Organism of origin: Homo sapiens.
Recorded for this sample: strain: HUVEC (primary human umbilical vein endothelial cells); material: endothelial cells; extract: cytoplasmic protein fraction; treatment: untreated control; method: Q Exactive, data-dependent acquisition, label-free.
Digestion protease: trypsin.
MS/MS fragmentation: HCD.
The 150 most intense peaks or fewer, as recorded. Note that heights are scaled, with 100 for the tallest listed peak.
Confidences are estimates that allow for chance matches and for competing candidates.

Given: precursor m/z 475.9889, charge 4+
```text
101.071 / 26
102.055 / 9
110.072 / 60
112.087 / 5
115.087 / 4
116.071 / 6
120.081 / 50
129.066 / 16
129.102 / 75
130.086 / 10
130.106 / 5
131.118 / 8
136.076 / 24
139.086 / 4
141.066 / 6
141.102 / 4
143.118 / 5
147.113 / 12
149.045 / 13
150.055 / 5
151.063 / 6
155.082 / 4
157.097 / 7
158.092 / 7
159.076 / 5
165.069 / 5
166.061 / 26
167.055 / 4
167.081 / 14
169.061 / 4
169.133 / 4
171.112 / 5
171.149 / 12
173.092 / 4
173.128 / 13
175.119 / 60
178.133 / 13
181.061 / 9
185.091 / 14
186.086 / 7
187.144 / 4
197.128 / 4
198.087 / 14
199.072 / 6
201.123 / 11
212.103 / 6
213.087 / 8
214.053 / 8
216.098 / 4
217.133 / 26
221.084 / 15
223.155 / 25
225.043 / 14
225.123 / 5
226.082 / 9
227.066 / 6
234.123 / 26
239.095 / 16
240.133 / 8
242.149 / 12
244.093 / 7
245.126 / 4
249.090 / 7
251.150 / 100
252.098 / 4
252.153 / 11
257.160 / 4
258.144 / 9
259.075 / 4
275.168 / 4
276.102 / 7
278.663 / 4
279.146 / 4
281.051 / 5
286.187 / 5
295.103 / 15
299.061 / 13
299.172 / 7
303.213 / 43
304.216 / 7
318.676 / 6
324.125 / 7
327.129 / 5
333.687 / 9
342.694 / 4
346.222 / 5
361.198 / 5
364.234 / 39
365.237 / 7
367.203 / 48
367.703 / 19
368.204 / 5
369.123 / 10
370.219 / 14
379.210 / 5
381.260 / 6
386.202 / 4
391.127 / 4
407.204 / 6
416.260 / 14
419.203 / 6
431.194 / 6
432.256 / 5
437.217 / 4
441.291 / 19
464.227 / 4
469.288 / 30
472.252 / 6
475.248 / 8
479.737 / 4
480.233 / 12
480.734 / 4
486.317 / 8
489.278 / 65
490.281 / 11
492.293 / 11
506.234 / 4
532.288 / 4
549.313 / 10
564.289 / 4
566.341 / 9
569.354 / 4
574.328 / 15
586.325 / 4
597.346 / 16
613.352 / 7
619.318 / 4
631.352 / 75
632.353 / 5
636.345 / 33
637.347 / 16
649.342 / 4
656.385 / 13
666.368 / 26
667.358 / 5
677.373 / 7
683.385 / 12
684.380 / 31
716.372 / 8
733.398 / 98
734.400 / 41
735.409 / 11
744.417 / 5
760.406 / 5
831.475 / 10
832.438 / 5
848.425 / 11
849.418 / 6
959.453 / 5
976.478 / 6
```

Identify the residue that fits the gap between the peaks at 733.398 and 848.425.
The gap equals 115.027 and corresponds to aspartate (D), which has a residue mass of 115.027.

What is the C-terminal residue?
Arginine (R)

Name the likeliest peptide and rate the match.
LHLQGQTM[Oxidation]QDPFGEKR [confident]

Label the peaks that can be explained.
175.119 (y1); 303.213 (y2); 432.256 (y3); 489.278 (y4); 636.345 (y5); 318.676 (y5++); 733.398 (y6); 367.203 (y6++); 848.425 (y7); 976.478 (y8); 251.150 (b2); 364.234 (b3); 492.293 (b4); 549.313 (b5); 677.373 (b6); 158.092 (y1-NH3); 286.187 (y2-NH3); 472.252 (y4-NH3); 619.318 (y5-NH3); 716.372 (y6-NH3); 959.453 (y8-NH3); 479.737 (y8-H2O++); 480.233 (y8-NH3++); 346.222 (b3-H2O); 532.288 (b5-NH3); 760.406 (b7-H2O); 223.155 (a2); 185.091 (internal-DP-CO); 186.086 (internal-QG); 213.087 (internal-DP); 216.098 (internal-QD-CO); 217.133 (internal-PF-CO); 240.133 (internal-EK-H2O); 242.149 (internal-LQ); 244.093 (internal-QD); 245.126 (internal-PF); 249.090 (internal-TM[Oxidation]); 258.144 (internal-EK); 276.102 (internal-M[Oxidation]Q); 299.172 (internal-LQG); 379.210 (internal-HLQ); 391.127 (internal-M[Oxidation]QD); 431.194 (internal-PFGE); 101.071 (immonium Q); 102.055 (immonium E); 110.072 (immonium H); 112.087 (immonium R-NH3); 120.081 (immonium F); 252.153 (b2 M+1); 304.216 (y2 M+1); 365.237 (b3 M+1); 367.703 (y6++ M+1); 368.204 (y6++ M+2); 480.734 (y8-NH3++ M+1); 490.281 (y4 M+1); 637.347 (y5 M+1); 734.400 (y6 M+1); 735.409 (y6 M+2)
Likely co-fragmented peptide: RVGGVQSLGGTGALR (3+, m/z 476.61): 370.219 (b4); 416.260 (y4); 469.288 (b5); 574.328 (y6); 597.346 (b6); 631.352 (y7); 684.380 (b7)